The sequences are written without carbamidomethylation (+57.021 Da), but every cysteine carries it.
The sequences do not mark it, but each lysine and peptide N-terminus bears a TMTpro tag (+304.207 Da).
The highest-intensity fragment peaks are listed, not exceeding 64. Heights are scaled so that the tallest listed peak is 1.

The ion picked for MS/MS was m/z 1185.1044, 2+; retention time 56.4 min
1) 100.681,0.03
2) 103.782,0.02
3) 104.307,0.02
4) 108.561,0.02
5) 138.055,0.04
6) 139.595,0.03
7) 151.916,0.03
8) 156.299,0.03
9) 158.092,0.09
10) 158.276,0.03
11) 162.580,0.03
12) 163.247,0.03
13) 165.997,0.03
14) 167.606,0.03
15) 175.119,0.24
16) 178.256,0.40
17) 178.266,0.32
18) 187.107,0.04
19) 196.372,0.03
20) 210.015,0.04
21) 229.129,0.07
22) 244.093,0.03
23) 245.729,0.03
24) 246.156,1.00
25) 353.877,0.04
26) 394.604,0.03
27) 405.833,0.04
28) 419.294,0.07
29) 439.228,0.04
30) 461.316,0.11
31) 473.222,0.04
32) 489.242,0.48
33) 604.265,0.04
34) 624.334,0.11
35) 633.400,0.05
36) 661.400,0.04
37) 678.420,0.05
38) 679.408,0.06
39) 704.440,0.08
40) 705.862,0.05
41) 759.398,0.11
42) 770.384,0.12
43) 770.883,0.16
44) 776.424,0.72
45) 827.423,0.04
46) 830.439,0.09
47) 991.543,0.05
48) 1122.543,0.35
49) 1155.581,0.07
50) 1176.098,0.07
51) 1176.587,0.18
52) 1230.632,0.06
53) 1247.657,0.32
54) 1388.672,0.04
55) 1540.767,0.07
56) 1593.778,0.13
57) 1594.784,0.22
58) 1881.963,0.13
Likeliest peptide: RAEDGSVIDYELIDQDAR
Match probability: 0.99
Calculated monoisotopic mass: 2368.1831 Da
Mass error: +4.7 ppm
Explained intensity: 71%
Bond coverage: 10 of 17
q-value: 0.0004
From protein: Annexin A2 (Anxa2, P07356)
Protein positions: 179-196
Species: Mus musculus
Residues the ladder does not order: A2-E3, G5-D9, Q15-D16
Annotated peaks:
y1-NH3 158.092
y1 175.119
internal SV 187.107
y2-NH3 229.129
internal DQ 244.093
y2 246.156
b1 461.316
y4 489.242
y5 604.265
b9²⁺ 624.334
a3 633.400
b3 661.400
b10²⁺ 705.862
b4-NH3 759.398
b11²⁺ 770.384
b11²⁺ M+1 770.883
b4 776.424
y7 830.439
y9 1122.543
precursor-H2O²⁺ 1176.098
precursor-NH3²⁺ 1176.587
b9-NH3 1230.632
b9 1247.657
y14 1593.778
y14 M+1 1594.784

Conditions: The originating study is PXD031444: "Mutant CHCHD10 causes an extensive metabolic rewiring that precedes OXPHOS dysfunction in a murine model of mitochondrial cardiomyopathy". This sample is of Mus musculus origin. Sample details: material: heart. Cleaved with trypsin. Data were collected with HCD fragmentation on Orbitrap Fusion Lumos.